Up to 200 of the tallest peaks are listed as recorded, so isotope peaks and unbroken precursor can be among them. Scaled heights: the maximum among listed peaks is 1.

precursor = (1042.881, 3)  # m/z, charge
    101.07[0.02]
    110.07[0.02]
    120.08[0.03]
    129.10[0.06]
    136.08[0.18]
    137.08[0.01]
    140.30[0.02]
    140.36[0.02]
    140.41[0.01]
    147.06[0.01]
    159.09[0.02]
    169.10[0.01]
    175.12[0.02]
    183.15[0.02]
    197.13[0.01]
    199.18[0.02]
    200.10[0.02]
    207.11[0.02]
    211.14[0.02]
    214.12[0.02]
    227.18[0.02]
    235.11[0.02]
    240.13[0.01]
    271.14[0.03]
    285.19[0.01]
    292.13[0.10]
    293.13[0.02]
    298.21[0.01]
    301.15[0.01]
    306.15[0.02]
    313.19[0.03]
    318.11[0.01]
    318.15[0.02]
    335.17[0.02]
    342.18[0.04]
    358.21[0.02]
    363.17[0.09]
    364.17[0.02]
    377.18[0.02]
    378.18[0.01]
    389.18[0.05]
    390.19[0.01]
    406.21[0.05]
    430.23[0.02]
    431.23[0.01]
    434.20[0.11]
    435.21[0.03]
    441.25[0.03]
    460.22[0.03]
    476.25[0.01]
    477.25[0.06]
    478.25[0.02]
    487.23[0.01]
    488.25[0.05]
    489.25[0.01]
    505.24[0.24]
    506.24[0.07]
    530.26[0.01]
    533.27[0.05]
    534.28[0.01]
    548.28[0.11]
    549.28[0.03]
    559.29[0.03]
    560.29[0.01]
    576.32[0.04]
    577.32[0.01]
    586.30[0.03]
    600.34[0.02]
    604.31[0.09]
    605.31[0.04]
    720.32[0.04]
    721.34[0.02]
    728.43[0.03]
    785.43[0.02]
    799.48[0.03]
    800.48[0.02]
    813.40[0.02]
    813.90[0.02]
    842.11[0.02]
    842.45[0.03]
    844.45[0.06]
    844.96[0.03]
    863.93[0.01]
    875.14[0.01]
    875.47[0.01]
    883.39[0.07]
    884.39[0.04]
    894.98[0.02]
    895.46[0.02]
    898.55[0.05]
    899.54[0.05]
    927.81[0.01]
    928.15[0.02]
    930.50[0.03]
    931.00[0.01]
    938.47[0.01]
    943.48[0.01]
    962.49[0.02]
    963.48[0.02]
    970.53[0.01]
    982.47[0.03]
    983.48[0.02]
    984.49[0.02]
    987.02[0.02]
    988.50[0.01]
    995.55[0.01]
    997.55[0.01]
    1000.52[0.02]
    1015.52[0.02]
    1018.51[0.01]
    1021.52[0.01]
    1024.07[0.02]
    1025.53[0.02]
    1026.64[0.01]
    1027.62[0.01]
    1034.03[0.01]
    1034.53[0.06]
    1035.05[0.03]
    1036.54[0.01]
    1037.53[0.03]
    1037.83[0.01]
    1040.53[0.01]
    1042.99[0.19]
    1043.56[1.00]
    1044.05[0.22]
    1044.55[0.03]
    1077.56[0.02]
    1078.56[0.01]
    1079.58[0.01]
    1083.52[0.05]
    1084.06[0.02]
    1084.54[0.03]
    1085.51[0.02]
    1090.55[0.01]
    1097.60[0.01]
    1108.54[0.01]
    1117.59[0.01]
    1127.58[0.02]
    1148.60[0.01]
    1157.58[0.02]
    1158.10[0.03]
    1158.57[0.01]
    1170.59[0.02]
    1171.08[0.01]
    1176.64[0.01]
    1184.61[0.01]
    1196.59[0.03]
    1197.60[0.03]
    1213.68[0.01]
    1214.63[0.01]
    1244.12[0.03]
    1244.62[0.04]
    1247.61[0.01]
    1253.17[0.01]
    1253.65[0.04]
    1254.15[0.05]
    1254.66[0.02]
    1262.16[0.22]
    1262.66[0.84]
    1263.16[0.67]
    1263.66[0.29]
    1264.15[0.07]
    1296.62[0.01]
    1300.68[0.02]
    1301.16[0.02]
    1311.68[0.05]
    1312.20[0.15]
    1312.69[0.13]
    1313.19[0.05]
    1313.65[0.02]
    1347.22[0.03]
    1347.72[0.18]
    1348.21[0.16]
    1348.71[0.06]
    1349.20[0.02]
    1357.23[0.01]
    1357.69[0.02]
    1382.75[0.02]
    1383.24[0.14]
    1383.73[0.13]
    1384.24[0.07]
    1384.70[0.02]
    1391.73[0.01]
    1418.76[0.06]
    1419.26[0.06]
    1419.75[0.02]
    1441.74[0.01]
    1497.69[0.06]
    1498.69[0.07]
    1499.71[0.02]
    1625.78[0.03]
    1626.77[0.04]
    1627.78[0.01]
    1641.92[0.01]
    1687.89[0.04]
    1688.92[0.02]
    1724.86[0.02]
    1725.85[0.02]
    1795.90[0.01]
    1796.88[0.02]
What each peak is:
m/z 175.12: y1
m/z 548.28: y5
m/z 720.32: y7
m/z 883.39: y8
m/z 982.47: y9
m/z 1083.52: y10
m/z 1196.59: y11
m/z 1497.69: y14
m/z 1625.78: y15
m/z 813.40: y15^2+
m/z 1724.86: y16
m/z 1795.90: y17
m/z 962.49: y18^2+
m/z 1262.16: y23^2+
m/z 1311.68: y24^2+
m/z 1347.22: y25^2+
m/z 1382.75: y26^2+
m/z 292.13: b3
m/z 363.17: b4
m/z 434.20: b5
m/z 505.24: b6
m/z 604.31: b7
m/z 530.26: y5-H2O
m/z 1018.51: y19-NH3^2+
m/z 1148.60: y21-NH3^2+
m/z 1253.17: y23-H2O^2+
m/z 1253.65: y23-NH3^2+
m/z 487.23: b6-H2O
m/z 586.30: b7-H2O
m/z 101.07: a2
m/z 335.17: a4
m/z 406.21: a5
m/z 477.25: a6
m/z 576.32: a7
m/z 214.12: internal AAA
m/z 285.19: internal VKG
m/z 306.15: internal AYA
m/z 313.19: internal AAAV
m/z 358.21: internal PIF
m/z 377.18: internal AYAA
m/z 600.34: internal PIFIE
m/z 728.43: internal PIFIEK
m/z 120.08: immonium F
m/z 136.08: immonium Y
m/z 137.08: immonium Y 13C
m/z 293.13: b3 13C
m/z 364.17: b4 13C
m/z 378.18: internal AYAA 13C
m/z 435.21: b5 13C
m/z 478.25: a6 13C
m/z 506.24: b6 13C
m/z 549.28: y5 13C
m/z 577.32: a7 13C
m/z 605.31: b7 13C
m/z 813.90: y15^2+ 13C
m/z 884.39: y8 13C
m/z 983.48: y9 13C
m/z 1197.60: y11 13C
m/z 1254.15: y23-NH3^2+ 13C
m/z 1254.66: y23-NH3^2+ 13C2
m/z 1498.69: y14 13C
m/z 1725.85: y16 13C
Proposed peptides:
  GAYAAAVPIFIEKAVKGEDITVYGDGSQTR (prob. 0.99)
Formula: C140H220N36O45
Calculated mass: 3125.6033 Da
Intensity explained: 28%
Backbone bonds with an ion: 17 of 29

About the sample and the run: Source organism: Akkermansia muciniphila ATCC BAA-835. Conditions of this sample: strain: MucT (ATCC BAA-835); material: cells; medium: basal medium; treatment: vehicle control; time: 21 h. Protein cleavage by trypsin. Spectra were recorded on Orbitrap Exploris 480 using HCD fragmentation.